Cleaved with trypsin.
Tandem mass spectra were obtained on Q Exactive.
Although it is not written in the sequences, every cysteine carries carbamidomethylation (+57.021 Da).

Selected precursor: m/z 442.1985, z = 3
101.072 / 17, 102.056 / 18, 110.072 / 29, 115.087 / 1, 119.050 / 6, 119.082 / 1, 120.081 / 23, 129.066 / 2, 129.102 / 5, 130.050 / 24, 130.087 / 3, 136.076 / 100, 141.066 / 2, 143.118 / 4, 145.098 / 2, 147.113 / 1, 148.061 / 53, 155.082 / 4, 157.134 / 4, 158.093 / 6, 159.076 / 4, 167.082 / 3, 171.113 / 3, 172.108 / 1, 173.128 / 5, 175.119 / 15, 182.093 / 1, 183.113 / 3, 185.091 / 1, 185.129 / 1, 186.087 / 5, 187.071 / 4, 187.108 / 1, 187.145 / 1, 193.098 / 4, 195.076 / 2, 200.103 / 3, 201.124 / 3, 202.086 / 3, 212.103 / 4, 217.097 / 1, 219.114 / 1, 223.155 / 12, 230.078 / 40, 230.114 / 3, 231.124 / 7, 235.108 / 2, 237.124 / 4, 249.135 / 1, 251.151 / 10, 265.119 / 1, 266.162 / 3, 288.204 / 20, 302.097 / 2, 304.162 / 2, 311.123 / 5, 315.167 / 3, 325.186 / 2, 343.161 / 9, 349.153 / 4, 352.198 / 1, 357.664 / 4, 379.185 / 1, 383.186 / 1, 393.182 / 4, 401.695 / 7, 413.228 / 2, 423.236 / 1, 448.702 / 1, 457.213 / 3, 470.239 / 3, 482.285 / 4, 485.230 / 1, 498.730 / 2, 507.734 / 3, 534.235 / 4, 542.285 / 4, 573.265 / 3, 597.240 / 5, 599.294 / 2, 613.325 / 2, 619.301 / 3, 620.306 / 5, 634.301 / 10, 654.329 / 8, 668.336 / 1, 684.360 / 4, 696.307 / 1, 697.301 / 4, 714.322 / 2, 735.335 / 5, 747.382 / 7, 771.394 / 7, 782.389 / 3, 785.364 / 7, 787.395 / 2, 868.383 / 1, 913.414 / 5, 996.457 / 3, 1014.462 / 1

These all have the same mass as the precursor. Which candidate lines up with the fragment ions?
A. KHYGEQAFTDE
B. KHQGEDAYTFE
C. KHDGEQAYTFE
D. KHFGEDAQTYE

Answer: D, KHFGEDAQTYE. b and y ions that find a matching peak: 2 for A, 2 for B, 2 for C and 13 for D.

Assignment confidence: firm, 99%
Assigned peaks:
136.076 → imm(Y)
148.061 → y1
110.072 → imm(H)
130.050 → y1-H2O
120.081 → imm(F)
102.056 → imm(E)
101.072 → imm(Q)
785.364 → b7
913.414 → b8
311.123 → y2
393.182 → b7 2+
237.124 → internal TY-CO
357.664 → b6 2+
187.071 → internal GE
349.153 → b6-NH3 2+
212.103 → internal QT-H2O
159.076 → internal GE-CO
697.301 → b6-NH3
230.114 → internal QT
266.162 → b2
457.213 → b8 2+
200.103 → internal AQ
507.734 → b9 2+
996.457 → b9-H2O
498.730 → b9-H2O 2+
599.294 → b5
302.097 → internal GED
714.322 → b6
413.228 → b3
249.135 → b2-NH3
172.108 → internal AQ-CO
1014.462 → b9
448.702 → b8-NH3 2+
265.119 → internal TY
696.307 → b6-H2O
Further peaks fit a co-eluting peptide: ISAAVMHR, charge 2, m/z 442.74; its peaks: y1 175.119, b2 201.124, y4 542.285, y5 613.325, y6 684.360, y7 771.394